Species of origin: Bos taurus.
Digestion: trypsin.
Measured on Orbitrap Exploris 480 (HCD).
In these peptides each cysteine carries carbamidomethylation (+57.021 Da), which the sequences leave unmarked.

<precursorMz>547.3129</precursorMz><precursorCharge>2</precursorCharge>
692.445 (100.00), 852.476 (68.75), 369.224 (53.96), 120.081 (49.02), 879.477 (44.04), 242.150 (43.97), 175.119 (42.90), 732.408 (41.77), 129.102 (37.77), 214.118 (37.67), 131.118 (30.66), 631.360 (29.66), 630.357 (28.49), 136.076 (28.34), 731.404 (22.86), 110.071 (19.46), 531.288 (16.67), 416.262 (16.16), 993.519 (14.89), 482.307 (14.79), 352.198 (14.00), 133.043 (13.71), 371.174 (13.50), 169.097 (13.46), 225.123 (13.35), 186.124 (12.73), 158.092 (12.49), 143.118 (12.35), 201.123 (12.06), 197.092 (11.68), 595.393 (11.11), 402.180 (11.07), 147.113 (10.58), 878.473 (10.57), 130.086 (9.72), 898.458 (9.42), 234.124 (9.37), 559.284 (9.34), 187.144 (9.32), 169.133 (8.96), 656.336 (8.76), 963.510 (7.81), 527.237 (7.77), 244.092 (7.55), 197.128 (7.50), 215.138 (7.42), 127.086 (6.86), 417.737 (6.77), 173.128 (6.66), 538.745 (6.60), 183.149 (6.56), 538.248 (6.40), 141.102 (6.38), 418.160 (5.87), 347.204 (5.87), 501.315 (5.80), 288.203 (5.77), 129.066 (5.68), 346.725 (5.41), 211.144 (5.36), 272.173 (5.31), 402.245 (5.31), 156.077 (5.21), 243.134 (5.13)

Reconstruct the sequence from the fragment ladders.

The precursor appears at m/z 547.3129 with charge 2+; its neutral mass is 1092.611 Da.

We read the y series from the C-terminus, starting from water plus a proton (19.018):
y1 175.119: +156.101 = R
y2 272.173: +97.054 = P
y3 369.224: +97.051 = P
y4 482.307: +113.083 = L/I
y5 595.393: +113.086 = L/I
y6 692.445: +97.052 = P
y7 852.476: +160.031 = C(+57.02)
MH+ exceeds the last y ion by 241.14, corresponding to possibly L/I + Q (order not shown)

b series, read from the N-terminus, beginning at a proton (1.007):
b2 242.150: +241.143 = possibly L/I + Q (order not shown)
b3 402.180: +160.030 = C(+57.02)

Putting the steps together: <gap 241.143>CPLLPPR. This is not a full sequence. L is written for L/I.

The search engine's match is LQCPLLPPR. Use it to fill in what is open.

Gap 241.143 -> LQ (241.143)
Its calculated mass is 1092.611 Da, and the precursor gives 1092.611.

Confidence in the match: 0.99
Annotated peaks: {"y6": 692.445, "y7": 852.476, "y3": 369.224, "b2": 242.150, "y1": 175.119, "y4": 482.307, "y3-NH3": 352.198, "imm. C(cam)": 133.043, "int. CPL": 371.174, "b2-NH3": 225.123, "y1-NH3": 158.092, "y5": 595.393, "b3": 402.180, "y8-NH3": 963.510, "y6^2+": 346.725, "y2": 272.173}
Likely co-fragmented peptide: VNFTVDQIR [z=2] - b2 214.118, y2 288.203, y3 416.262, y4 531.288, y5 630.357, y6 731.404, y7 878.473